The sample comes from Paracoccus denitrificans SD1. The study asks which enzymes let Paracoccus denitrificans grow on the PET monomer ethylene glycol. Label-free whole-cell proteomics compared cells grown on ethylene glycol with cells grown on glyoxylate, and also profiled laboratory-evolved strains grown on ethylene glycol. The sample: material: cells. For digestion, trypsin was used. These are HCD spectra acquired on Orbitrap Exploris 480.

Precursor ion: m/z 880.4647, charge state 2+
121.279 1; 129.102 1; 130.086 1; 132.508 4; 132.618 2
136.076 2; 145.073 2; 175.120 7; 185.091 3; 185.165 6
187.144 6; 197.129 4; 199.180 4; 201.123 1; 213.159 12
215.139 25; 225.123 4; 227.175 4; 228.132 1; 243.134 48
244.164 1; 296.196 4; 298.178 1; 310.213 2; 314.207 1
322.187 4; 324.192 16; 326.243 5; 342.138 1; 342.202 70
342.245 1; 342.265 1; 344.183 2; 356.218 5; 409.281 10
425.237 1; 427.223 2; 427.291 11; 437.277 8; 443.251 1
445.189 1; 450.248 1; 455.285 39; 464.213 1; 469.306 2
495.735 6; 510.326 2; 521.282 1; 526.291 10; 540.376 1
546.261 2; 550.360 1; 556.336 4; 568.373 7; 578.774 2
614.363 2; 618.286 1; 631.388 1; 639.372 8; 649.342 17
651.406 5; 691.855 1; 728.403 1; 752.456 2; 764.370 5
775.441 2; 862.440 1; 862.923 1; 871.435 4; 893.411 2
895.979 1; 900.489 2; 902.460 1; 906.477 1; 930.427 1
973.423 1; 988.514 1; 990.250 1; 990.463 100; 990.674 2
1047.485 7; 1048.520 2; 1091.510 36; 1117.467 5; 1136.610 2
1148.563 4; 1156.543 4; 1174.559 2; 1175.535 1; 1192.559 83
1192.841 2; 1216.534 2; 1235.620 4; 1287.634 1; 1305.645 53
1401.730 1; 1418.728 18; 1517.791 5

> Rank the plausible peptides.
EIVIITTPEDQAQFR - secure

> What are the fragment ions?
175.120 is y1 | 185.165 is internal IV-CO | 199.180 is internal II-CO | 213.159 is internal IV | 215.139 is a2 | 225.123 is b2-H2O | 227.175 is internal II | 243.134 is b2 | 314.207 is a3 | 322.187 is y2 | 324.192 is b3-H2O | 326.243 is internal IVI | 342.202 is b3 | 427.291 is a4 | 437.277 is b4-H2O | 450.248 is y3 | 455.285 is b4 | 495.735 is y8^2 | 521.282 is y4 | 540.376 is a5 | 546.261 is y9^2 | 550.360 is b5-H2O | 568.373 is b5 | 649.342 is y5 | 651.406 is b6-H2O | 752.456 is b7-H2O | 764.370 is y6 | 893.411 is y7 | 990.463 is y8 | 1091.510 is y9 | 1174.559 is y10-H2O | 1175.535 is y10-NH3 | 1192.559 is y10 | 1287.634 is y11-H2O | 1305.645 is y11 | 1418.728 is y12 | 1517.791 is y13

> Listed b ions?
b2, b3, b4 and b5.